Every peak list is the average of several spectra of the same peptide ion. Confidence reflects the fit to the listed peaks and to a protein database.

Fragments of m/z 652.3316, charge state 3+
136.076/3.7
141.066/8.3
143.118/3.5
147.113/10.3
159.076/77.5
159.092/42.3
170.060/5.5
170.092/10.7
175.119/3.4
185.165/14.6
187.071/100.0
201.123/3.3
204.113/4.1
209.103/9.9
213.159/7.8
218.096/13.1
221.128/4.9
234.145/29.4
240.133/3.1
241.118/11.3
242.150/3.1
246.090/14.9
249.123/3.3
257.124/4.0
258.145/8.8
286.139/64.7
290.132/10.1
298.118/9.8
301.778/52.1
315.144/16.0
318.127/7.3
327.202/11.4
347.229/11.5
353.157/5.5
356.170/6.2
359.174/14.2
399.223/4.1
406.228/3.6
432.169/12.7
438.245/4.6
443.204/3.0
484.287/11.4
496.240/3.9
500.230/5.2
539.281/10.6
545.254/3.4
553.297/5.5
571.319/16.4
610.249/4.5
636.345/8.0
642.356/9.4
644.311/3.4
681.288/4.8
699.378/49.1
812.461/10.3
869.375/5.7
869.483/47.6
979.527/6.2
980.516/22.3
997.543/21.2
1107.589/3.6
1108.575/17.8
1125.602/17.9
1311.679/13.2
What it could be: {"DAVLNMWQQGLGASHISK": "99%"}
Mods: none | Molecular formula: C85H135N25O26S | Monoisotopic mass: 1953.9731 Da | From protein: Transposon gamma-delta resolvase (tnpR, P03012) | Residues: 149-166 | Species: Escherichia coli
Fragment assignments: 147.113 [y1], 159.076 [a2], 159.092 [imm. W], 185.165 [int(VL-CO)], 187.071 [b2], 201.123 [int(IS)], 213.159 [int(VL)], 218.096 [int(NM-CO)], 234.145 [y2], 242.150 [int(LGA)], 246.090 [int(NM)], 257.124 [int(QQ)], 258.145 [a3], 286.139 [b3], 290.132 [int(MW-CO)], 315.144 [int(WQ)], 318.127 [int(MW)], 327.202 [int(VLN)], 347.229 [y3], 353.157 [int(GASH)], 359.174 [int(LNM)], 399.223 [b4], 432.169 [int(NMW)], 443.204 [int(WQQ)], 484.287 [y4], 496.240 [b5-NH3], 500.230 [int(WQQG)], 545.254 [int(LNMW)], 571.319 [y5], 642.356 [y6], 644.311 [b6], 699.378 [y7], 812.461 [y8], 869.483 [y9], 979.527 [y10-H2O], 980.516 [y10-NH3], 997.543 [y10], 1107.589 [y11-H2O], 1108.575 [y11-NH3], 1125.602 [y11], 1311.679 [y12]

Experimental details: The specimen is from Escherichia coli. MS2 fragmentation method: HCD.